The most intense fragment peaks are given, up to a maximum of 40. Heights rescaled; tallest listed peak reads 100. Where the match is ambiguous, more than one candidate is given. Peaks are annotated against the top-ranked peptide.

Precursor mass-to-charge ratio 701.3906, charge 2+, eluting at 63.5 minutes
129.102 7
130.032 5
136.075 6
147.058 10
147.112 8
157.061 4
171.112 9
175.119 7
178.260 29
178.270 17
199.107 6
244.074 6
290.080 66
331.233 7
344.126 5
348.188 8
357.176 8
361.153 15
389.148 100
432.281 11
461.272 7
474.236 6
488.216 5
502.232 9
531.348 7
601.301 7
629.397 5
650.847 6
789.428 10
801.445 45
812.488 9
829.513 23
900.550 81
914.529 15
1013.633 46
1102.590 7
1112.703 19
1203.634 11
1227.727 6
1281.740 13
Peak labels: y1-H2O+ (129.102), a1+ (147.058), y1+ (147.112), internal-GI (171.112), b2+ (290.080), y3+ (331.233), a3+ (361.153), b3+ (389.148), y4+ (432.281), a4+ (474.236), b4+ (502.232), y5+ (531.348), y8-NH3+ (812.488), y8+ (829.513), y9+ (900.550), y10+ (1013.633), y11+ (1112.703), y12+ (1227.727)
Best hit: C(pam)DVIAQGIVTALK
Probability correct: 90%
Other contenders: n/a
Mods: propionamide on C1
Calculated monoisotopic mass: 1400.7697 Da
Share of listed intensity explained: 65%
Protein match: Succinate--CoA ligase [ADP-forming] subunit beta, mitochondrial (SUCLA2, A0A096NFT2)
Protein positions: 384-396
Measured neutral mass: 1400.767 Da
Order not shown by the fragments: Q6-I8, A11-L12

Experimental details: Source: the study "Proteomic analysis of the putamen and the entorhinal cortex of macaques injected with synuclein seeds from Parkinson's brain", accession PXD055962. The sample: organism: Papio (baboon). The protein sample was treated with trypsin for digestion. The peptide ions were fragmented by HCD; the mass spectrometer was Orbitrap Fusion Lumos.